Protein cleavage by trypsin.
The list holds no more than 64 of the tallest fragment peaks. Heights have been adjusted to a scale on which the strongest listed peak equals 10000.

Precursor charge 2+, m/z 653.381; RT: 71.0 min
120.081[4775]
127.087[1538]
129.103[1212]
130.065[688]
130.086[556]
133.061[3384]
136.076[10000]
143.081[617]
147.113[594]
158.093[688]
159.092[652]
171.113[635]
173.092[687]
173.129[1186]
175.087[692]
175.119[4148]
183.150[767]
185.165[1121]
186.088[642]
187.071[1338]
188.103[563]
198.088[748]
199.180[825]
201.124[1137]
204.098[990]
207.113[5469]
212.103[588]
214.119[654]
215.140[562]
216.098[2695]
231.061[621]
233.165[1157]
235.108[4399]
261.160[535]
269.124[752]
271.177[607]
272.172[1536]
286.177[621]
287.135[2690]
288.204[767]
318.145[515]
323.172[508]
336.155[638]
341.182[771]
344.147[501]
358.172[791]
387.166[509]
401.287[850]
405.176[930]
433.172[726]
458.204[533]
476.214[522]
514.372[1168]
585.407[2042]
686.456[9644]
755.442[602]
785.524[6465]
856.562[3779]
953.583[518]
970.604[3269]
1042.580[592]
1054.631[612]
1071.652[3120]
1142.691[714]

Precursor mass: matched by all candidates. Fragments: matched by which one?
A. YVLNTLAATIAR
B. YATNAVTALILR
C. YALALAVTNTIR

B: YATNAVTALILR. Matched b and y fragment ions: 2 for A, 13 for B and 5 for C.

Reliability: almost certain, 99%
Assigned peaks: immonium Y = 136.076, y1-NH3 = 158.093, internal AV = 171.113, internal AT = 173.092, internal VT-CO = 173.129, y1 = 175.119, internal NA = 186.088, internal TN-CO = 188.103, internal TN-H2O = 198.088, internal VT = 201.124, a2 = 207.113, internal TN = 216.098, b2 = 235.108, internal ATN-H2O = 269.124, y2-NH3 = 271.177, internal TAL = 286.177, internal ATN = 287.135, y2 = 288.204, b3-H2O = 318.145, b3 = 336.155, internal ATNA = 358.172, y3 = 401.287, b4-NH3 = 433.172, y4 = 514.372, y5 = 585.407, y6 = 686.456, y7 = 785.524, y8 = 856.562, y9-NH3 = 953.583, y9 = 970.604, y10-NH3 = 1054.631, y10 = 1071.652, y11 = 1142.691